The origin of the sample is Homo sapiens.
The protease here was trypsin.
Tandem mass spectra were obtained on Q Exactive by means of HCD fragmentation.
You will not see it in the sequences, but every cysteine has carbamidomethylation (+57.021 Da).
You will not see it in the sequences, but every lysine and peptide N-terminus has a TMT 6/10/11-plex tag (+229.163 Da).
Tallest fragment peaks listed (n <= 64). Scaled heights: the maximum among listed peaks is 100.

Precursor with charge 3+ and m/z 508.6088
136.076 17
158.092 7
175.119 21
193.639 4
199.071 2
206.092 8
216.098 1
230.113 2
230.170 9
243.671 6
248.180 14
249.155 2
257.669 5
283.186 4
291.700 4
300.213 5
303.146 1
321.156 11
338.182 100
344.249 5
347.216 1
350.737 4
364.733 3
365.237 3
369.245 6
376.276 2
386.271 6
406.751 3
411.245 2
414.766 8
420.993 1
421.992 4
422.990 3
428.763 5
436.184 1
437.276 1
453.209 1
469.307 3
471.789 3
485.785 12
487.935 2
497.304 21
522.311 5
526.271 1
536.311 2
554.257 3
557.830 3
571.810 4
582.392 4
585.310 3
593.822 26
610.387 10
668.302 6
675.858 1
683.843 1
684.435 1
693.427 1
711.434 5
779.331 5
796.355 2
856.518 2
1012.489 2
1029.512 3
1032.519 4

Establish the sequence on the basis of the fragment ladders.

For the precursor at m/z 508.6088 in charge state 3+, the neutral mass is 1522.805 Da.

For the y series, read from the C-terminus and start from water plus a proton (19.018):
y1 175.119: +156.101 = R
y2 338.182: +163.063 = Y
y3 453.209: +115.027 = D
y4 554.257: +101.048 = T
y5 668.302: +114.045 = N
y6 796.355: +128.053 = Q
From the final y ion to the whole peptide (MH+): 727.46 = a gap, left open

b ladder, read from the N-terminal end, beginning with a proton (1.007):
b1 386.271: +385.264 = R with the terminal +229.16
b 856.518: +470.247 = a gap, left open

From b 386.271, y 796.355 and the neutral mass: 342.19 = a gap, perhaps R + W

These singly charged ions give only part of the sequence: R<342.19>QNTDYR.

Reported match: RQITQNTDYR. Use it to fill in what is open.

Gap 342.19 -> QIT (342.190)
Its calculated mass is 1522.805 Da, and the precursor gives 1522.805.

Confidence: 0.99
Fragment assignments: Y immonium = 136.076 | y1-NH3 = 158.092 | y1 = 175.119 | b1++ = 193.639 | int NT = 216.098 | int TQ = 230.113 | tag ion = 230.170 | b2-NH3++ = 249.155 | b2++ = 257.669 | y2-NH3 = 321.156 | y2 = 338.182 | b4++ = 364.733 | b1 = 386.271 | b5++ = 428.763 | y3-NH3 = 436.184 | y3 = 453.209 | b6++ = 485.785 | b2-NH3 = 497.304 | b7++ = 536.311 | y4 = 554.257 | b8-NH3++ = 585.310 | b8++ = 593.822 | b3-NH3 = 610.387 | y5 = 668.302 | b4-NH3 = 711.434 | y6-NH3 = 779.331 | y6 = 796.355 | b5 = 856.518